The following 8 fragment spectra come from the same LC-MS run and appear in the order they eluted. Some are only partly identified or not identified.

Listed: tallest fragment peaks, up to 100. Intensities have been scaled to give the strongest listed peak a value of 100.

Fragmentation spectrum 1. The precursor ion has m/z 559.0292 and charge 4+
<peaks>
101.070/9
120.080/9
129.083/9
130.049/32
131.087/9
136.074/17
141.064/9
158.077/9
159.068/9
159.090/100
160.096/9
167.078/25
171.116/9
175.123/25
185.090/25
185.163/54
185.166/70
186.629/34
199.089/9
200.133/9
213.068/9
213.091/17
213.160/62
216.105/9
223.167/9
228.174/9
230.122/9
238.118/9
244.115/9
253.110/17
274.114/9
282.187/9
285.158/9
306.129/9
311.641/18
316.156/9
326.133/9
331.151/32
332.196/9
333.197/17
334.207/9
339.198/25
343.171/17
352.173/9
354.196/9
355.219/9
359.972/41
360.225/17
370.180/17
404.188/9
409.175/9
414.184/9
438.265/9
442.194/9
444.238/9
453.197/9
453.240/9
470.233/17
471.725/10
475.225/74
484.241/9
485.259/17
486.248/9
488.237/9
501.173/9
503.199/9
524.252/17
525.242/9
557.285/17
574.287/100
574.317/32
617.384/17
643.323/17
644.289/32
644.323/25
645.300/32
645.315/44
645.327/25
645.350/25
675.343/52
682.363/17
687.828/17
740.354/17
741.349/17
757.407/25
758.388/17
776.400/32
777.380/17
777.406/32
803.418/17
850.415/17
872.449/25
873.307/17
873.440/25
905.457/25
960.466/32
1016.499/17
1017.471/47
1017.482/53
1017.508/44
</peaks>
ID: IVVSESGWPSAGGTQTTVDNAR as its M+1 isotope, probability 90%
Matched peaks: immonium Q 101.070, immonium W 159.090, immonium W isotope 160.096, y1 175.123, a2 185.166, b2 213.160, y4^2+ 238.118, int(VSE) 316.156, y3-17 343.171, y4 475.225, y5-17 557.285, y5 574.287, y6 675.343, y14^2+ 687.828, y7-18 758.388, y7 776.400, y7 isotope 777.406

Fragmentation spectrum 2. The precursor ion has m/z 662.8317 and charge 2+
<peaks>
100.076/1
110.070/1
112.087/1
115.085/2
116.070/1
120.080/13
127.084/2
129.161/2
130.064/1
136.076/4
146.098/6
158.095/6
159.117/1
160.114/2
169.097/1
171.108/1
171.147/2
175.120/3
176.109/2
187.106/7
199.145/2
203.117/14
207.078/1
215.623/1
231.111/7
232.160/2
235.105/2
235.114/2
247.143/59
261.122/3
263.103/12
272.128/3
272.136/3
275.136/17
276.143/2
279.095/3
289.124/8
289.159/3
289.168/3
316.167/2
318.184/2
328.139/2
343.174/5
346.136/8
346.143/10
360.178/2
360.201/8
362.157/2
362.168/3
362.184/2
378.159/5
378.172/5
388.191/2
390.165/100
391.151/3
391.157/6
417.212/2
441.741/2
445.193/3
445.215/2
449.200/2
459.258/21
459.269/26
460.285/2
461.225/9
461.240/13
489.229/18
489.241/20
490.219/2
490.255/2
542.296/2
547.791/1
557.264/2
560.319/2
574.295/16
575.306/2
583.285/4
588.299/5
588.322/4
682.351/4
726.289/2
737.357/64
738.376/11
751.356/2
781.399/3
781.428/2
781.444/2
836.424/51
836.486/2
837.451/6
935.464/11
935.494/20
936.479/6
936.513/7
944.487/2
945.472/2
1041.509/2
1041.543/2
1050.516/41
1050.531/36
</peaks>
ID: [+26.0157]-TFDVVYDVAGGR, probability 85% / anything else, probability 15%
Matched peaks: a1 100.076, immonium R-17 112.087, immonium F 120.080, immonium Y 136.076, y1-17 158.095, int(VV-28) 171.147, y1 175.120, int(VV) 199.145, int(FD-28) 235.105, a2 247.143, int(FD) 263.103, y3-17 272.136, b2 275.136, b2 isotope 276.143, int(YD) 279.095, y3 289.159, y4-17 343.174, y7-18^2+ 360.178, y4 360.201, a3 362.168, int(VYD) 378.159, b3 390.165, int(YDVA) 449.200, y9-18^2+ 459.258, y5 459.269, a4 461.240, b4 489.229, y6-17 557.264, y6 574.295, y6 isotope 575.306, b5 588.299, y7 737.357, b6 751.356, y8 836.424, y9 935.494, y9 isotope 936.513, y10 1050.516

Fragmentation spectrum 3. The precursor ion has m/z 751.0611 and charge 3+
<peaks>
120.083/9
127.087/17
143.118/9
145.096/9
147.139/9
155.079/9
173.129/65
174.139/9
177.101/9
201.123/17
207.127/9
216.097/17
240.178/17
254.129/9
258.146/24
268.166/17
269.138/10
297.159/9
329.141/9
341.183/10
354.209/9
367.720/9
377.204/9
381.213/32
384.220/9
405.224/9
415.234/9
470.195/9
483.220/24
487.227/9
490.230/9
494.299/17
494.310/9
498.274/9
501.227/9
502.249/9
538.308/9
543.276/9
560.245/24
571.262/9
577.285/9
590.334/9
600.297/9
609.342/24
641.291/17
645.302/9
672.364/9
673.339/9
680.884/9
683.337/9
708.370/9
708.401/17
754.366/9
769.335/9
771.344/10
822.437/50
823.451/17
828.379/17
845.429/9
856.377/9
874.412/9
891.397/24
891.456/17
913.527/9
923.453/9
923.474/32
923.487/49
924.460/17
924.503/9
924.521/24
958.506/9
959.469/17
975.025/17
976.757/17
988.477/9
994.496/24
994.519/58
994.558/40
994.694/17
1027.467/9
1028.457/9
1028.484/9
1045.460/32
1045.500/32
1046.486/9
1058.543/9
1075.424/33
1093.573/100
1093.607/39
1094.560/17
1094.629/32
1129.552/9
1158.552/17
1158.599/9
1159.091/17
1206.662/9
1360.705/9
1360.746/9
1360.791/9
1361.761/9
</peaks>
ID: SIGFN[+0.9840]GLSNPGIVATNVDISFK, probability 90%
Matched peaks: immonium F 120.083, int(PG-28) 127.087, int(PG) 155.079, a2 173.129, b2 201.123, int(TN) 216.097, b3 258.146, int(PGI) 268.166, int(NVD) 329.141, y3 381.213, b4 405.224, y4 494.299, y10-18^2+ 538.308, b6-17 560.245, y5 609.342, y13-17^2+ 672.364, b7-17 673.339, y13^2+ 680.884, y6 708.401, y7 822.437, y7 isotope 823.451, b9-17 874.412, y8 923.487, y8 isotope 924.503, b10 988.477, y9 994.519, b11-18 1027.467, b11-17 1028.457, b11-18 isotope 1028.484, b11 1045.500, y10 1093.573, y10 isotope 1094.560, b12 1158.599, y11 1206.662, y13 1360.746, y13 isotope 1361.761

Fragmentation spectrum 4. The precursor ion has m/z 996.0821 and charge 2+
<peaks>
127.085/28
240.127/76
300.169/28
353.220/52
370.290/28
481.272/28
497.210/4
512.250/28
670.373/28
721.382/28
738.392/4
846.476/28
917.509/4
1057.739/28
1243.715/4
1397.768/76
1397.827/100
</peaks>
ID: [+26.0157]-VNIQLPGQQTLLITEVAK, probability 40% / anything else, probability 60%
Matched peaks: b2 240.127, b3 353.220, b4 481.272, int(PGQQT) 512.250, y11 1243.715, y13 1397.827

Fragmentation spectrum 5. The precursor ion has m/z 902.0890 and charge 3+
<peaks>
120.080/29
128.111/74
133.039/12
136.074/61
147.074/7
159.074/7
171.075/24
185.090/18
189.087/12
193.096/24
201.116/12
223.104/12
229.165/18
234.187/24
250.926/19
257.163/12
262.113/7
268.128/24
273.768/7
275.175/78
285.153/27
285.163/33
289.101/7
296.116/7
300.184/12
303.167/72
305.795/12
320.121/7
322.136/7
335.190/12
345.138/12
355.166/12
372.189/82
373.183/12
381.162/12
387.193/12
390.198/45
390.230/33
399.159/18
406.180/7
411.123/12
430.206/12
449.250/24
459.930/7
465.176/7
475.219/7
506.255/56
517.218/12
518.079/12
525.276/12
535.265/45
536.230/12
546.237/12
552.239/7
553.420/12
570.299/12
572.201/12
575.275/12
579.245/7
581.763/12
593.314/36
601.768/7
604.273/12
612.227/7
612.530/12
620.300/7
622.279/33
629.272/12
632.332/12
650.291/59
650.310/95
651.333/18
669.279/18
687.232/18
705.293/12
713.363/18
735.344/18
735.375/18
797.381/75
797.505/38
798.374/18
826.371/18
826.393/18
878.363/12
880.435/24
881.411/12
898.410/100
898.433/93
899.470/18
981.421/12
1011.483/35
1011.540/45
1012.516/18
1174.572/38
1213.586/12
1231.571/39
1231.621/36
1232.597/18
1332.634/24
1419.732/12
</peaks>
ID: [+42.0106]-LFSYC[+57.0215]LPSTSSSTGYLTFGSGGGTSK, probability 85% / anything else, probability 15%
Matched peaks: immonium F 120.080, a1 128.111, immonium C(cam) 133.039, immonium Y 136.074, int(TG) 159.074, int(ST-18) 171.075, int(PS) 185.090, int(ST) 189.087, a2 275.175, b2-18 285.163, b2 303.167, int(TGY) 322.136, y3 335.190, b3-18 372.189, b3 390.198, y5 449.250, y6 506.255, int(YLTF) 525.276, b4-18 535.265, y7-18 575.275, y8 650.310, y9 797.381, a6 798.374, b6 826.371, y10-18 880.435, y10-17 881.411, y10 898.433, y11 1011.483, y12 1174.572, y13-18 1213.586, y13 1231.571, y14 1332.634

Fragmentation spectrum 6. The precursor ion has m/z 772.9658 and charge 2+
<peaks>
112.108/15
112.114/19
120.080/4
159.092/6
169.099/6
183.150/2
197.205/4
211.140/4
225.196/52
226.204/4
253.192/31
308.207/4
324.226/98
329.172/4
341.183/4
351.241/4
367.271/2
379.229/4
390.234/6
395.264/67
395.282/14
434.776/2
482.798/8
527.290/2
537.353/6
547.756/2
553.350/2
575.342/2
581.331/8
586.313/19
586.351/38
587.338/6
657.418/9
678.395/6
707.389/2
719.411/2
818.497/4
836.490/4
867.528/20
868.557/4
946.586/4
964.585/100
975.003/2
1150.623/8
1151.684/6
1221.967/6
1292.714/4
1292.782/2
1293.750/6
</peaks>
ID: [+26.0157]-ILAAWPPIAPVSGVK, probability 90%
Matched peaks: a1 112.114, immonium W 159.092, int(AP) 169.099, int(PI-28) 183.150, int(PI) 211.140, a2 225.196, b2 253.192, b3 324.226, int(PVSG) 341.183, a4 367.271, int(PPIA) 379.229, y4 390.234, b4 395.264, y10^2+ 482.798, a5 553.350, b5 581.331, y6 586.351, b6 678.395, y9 867.528, y10-18 946.586, y10 964.585, y11 1150.623, y13 1292.714

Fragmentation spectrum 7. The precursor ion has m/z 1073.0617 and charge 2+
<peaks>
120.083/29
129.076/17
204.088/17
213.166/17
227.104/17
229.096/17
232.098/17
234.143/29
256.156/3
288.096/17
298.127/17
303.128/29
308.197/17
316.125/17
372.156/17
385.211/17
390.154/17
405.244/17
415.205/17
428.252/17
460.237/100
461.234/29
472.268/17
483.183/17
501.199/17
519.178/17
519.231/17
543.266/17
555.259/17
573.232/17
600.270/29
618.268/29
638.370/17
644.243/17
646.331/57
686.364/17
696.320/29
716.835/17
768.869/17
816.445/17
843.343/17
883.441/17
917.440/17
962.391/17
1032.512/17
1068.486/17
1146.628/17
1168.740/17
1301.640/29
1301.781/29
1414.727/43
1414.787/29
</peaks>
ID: SGSASEVIIGVLDTGIWPESK, probability 99%
Matched peaks: int(PE) 227.104, b3 232.098, y2 234.143, b4 303.128, b5-18 372.156, int(GVLD) 385.211, b5 390.154, y4 460.237, y4 isotope 461.234, b6-18 501.199, b7-18 600.270, b7 618.268, y5 646.331, y7 816.445, b10-18 883.441, y8 917.440, y9 1032.512, y12 1301.640, y13 1414.787

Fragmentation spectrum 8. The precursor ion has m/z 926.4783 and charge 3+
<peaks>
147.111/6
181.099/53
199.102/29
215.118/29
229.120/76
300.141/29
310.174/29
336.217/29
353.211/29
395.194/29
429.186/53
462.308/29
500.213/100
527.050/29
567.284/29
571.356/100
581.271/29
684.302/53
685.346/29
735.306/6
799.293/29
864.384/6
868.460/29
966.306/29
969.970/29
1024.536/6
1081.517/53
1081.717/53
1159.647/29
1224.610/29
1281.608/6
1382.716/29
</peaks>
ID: [+26.0157]-LC[+57.0215]EAALIATDPTITSLGTNLEASVYK, probability 40% / anything else, probability 60%
Matched peaks: y1 147.111, b2 300.141, y2 310.174, b3 429.186, b4 500.213, b8 868.460, y9 1024.536, y10 1081.517, y13 1382.716

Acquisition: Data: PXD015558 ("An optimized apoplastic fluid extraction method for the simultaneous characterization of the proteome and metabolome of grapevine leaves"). Sample source (organism): Vitis vinifera. The study optimises a vacuum-infiltration-centrifugation method to extract apoplastic fluid from grapevine leaves for simultaneous proteome and metabolome profiling. Two cultivars, Trincadeira and Regent, were sampled from clonal plants. Proteins were fractionated by 1D gel and digested in-gel. Sample details: material: leaf apoplastic fluid; extract: apoplastic proteins, methanol/ammonium acetate precipitated, in-gel trypsin digest. The proteins underwent trypsin digestion. Mass spectrometer used: TripleTOF 6600.